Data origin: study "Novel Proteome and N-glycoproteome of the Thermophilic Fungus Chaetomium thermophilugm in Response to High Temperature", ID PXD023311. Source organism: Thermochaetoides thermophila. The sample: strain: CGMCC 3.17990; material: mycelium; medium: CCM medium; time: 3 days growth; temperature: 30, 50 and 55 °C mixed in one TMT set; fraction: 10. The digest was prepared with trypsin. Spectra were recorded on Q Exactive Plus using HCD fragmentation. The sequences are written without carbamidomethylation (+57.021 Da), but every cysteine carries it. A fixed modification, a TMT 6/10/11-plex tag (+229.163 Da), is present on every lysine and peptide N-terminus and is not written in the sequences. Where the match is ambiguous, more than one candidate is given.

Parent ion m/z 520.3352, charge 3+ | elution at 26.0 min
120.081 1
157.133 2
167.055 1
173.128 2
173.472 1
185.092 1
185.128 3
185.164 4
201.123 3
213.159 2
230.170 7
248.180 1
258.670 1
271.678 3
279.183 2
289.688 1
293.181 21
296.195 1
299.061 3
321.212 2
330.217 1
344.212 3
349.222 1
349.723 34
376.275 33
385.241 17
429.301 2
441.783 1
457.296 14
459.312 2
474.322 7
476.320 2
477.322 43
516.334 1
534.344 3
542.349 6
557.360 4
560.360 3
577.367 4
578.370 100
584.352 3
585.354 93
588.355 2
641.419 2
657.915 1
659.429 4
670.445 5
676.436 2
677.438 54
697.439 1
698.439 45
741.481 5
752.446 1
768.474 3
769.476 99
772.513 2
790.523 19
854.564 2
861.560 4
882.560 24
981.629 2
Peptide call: GGLQLAIVTTK (almost certain)
Theoretical neutral mass: 1557.9860 Da | Precursor error: -1.4 ppm | Backbone bonds with an ion: 9 of 10 | Taxon: Chaetomium thermophilum
Fragment ions:
ion	m/z
int(LA-CO)	157.133
int(VT-CO)	173.128
int(LA)	185.128
int(IV-CO)	185.164
int(VT)	201.123
int(IV)	213.159
cleaved tag	230.170
y3^2+	289.688
y4-H2O^2+	330.217
b2	344.212
y1	376.275
int(AIVT)	385.241
a3	429.301
b3	457.296
y2-H2O	459.312
y2	477.322
a4	557.360
y3-H2O	560.360
y3	578.370
b4	585.354
y4-H2O	659.429
a5	670.445
y4	677.438
b5	698.439
a6	741.481
b6-NH3	752.446
b6	769.476
y5-H2O	772.513
y5	790.523
a7	854.564
y6	861.560
b7	882.560
b8	981.629